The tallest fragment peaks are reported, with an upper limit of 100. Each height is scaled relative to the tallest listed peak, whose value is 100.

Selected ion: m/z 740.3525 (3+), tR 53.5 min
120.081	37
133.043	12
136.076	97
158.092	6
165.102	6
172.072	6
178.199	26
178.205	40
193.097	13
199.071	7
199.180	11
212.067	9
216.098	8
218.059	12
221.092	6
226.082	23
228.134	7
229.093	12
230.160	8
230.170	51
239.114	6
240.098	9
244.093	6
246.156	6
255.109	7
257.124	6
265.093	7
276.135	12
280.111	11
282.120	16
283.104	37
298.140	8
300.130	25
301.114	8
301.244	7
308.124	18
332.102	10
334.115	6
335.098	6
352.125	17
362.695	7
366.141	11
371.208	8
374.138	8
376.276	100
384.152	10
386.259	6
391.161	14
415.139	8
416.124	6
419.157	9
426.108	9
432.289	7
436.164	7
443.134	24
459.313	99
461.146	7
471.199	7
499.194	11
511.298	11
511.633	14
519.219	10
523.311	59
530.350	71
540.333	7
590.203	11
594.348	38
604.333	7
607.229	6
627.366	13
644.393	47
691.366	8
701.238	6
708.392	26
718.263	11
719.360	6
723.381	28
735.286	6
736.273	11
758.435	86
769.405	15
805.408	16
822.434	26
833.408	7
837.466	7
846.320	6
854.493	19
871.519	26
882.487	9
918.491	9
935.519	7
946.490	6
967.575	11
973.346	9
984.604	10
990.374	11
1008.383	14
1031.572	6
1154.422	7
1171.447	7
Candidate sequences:
* ENGC[+57.0215]FQQSGYLLNNAM[+15.9949]K[+229.1629]	99%
Elemental formula: C91[13C]4H148N25[15N]O31S2; Theoretical neutral mass: 2218.0350 Da; Matched intensity: 64%; Backbone bonds with an ion: 12 of 16; Protein: Pregnancy zone protein (Pzp, Q61838); Residues: 1089-1105; Species: Mus musculus; Measured neutral mass: 2218.036 Da
Fragment assignments: 120.081 Imm-F, 133.043 Imm-C(cam), 136.076 Imm-Y, 216.098 a2, 226.082 b2-H2O, 230.170 intact tag, 244.093 b2, 283.104 b3-H2O, 300.130 internal NNA, 301.114 b3, 308.124 internal SGY, 332.102 internal NGC[+57.0215], 376.276 y1, 436.164 internal C[+57.0215]FQ, 443.134 b4-H2O, 459.313 y2-CH4SO, 461.146 b4, 523.311 y2, 530.350 y3-CH4SO, 590.203 b5-H2O, 594.348 y3, 644.393 y4-CH4SO, 691.366 y4-NH3, 708.392 y4, 718.263 b6-H2O, 736.273 b6, 758.435 y5-CH4SO, 805.408 y5-NH3, 822.434 y5, 846.320 b7-H2O, 871.519 y6-CH4SO, 918.491 y6-NH3, 935.519 y6, 984.604 y7-CH4SO, 990.374 b9-H2O, 1008.383 b9, 1031.572 y7-NH3, 1154.422 b10-NH3, 1171.447 b10

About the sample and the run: The material is from Mus musculus. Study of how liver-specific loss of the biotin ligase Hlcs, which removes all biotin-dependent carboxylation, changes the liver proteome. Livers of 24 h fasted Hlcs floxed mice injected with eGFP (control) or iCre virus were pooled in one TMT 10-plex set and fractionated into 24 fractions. The sample: run type: fraction series; material: liver; genotype: Hlcs floxed; time: 24 h fasted; tmt mix: eGFP-injected control and iCre-injected Hlcs liver knockout; fraction: 16. The protease here was trypsin. Fragmentation was carried out by HCD, with Orbitrap Fusion Lumos as the instrument.